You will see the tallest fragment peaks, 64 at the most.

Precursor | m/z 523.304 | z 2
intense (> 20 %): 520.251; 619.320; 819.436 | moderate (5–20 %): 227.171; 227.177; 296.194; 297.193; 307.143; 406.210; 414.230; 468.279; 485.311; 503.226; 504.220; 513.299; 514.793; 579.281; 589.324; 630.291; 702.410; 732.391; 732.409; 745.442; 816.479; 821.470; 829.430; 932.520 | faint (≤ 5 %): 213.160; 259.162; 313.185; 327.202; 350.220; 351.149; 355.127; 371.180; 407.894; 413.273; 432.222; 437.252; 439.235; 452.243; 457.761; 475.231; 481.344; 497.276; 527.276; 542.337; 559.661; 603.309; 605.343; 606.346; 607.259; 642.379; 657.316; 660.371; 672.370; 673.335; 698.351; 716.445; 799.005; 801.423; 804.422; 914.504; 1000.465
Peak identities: 307.143 y2 +C[Carbamidomethyl]K; 406.210 y3 +V; 520.251 y4 +N; 619.320 y5 +V; 732.409 y6 +I; 819.436 y7 +S; 932.520 y8 +L; 227.177 b2 +LL; 503.226 y4-NH3; 801.423 y7-H2O; 914.504 y8-H2O; 457.761 y8-H2O^2; 296.194 b3-H2O; 514.793 parent-NH3^2; 213.160 internal IV; 313.185 internal VNV; 327.202 internal IVN; 413.273 internal LSIV; 414.230 internal SIVN
Plausible peptides:
* LLSIVNVC[Carbamidomethyl]K	99%
Modified residues: carbamidomethylation on C8
Calculated mass: 1044.6002 Da
Backbone bonds with an ion: 7 of 8
Source protein: Exocyst complex component 1 (EXOC1, Q9NV70)
Location: 20-28
Observed mass: 1044.593 Da
Order not shown by the fragments: C8-K9

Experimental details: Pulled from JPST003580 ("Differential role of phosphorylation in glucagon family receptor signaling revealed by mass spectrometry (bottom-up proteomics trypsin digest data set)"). Derived from Homo sapiens. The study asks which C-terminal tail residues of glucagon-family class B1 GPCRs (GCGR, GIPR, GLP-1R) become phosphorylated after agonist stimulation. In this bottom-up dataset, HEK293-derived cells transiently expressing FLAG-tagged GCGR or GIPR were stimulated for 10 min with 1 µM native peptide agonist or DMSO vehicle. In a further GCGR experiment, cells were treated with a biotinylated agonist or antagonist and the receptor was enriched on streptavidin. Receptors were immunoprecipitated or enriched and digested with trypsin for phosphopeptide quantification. Conditions of this sample: strain: FreeStyle 293-F; material: cells; treatment: glucagon (1-29); dose: 1 µM; time: 10 min. The proteins had been digested by trypsin.